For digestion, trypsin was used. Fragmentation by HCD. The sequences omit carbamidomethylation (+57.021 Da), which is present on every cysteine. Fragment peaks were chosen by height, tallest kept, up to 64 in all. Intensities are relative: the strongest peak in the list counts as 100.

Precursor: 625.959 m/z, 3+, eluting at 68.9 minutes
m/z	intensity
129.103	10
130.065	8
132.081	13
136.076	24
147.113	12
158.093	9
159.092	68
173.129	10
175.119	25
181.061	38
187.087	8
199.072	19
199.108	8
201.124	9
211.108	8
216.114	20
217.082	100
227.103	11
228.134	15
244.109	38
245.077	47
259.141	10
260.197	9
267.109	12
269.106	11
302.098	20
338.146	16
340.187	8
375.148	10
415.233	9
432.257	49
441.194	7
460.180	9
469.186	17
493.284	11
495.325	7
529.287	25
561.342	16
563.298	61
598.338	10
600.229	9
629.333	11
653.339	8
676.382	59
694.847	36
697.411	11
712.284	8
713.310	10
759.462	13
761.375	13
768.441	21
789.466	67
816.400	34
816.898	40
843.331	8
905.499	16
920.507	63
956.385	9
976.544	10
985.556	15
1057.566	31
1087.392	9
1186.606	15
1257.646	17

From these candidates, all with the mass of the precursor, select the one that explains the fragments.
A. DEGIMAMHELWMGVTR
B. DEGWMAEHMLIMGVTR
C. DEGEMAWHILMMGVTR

(B)

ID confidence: 99%
Ions assigned: 175.119: y1; 432.257: y4; 563.298: y5; 676.382: y6; 789.466: y7; 920.507: y8; 1057.566: y9; 529.287: y9++; 1186.606: y10; 1257.646: y11; 629.333: y11++; 694.847: y12++; 816.400: y14++; 245.077: b2; 302.098: b3; 1087.392: b9; 158.093: y1-NH3; 259.141: y2-NH3; 415.233: y4-NH3; 217.082: a2; 173.129: int(VT-CO); 201.124: int(VT); 216.114: int(GW-CO); 244.109: int(GW); 267.109: int(EH); 269.106: int(HM); 338.146: int(AEH); 375.148: int(GWM); 469.186: int(MAEH); 159.092: immonium W; 816.898: y14++ M+1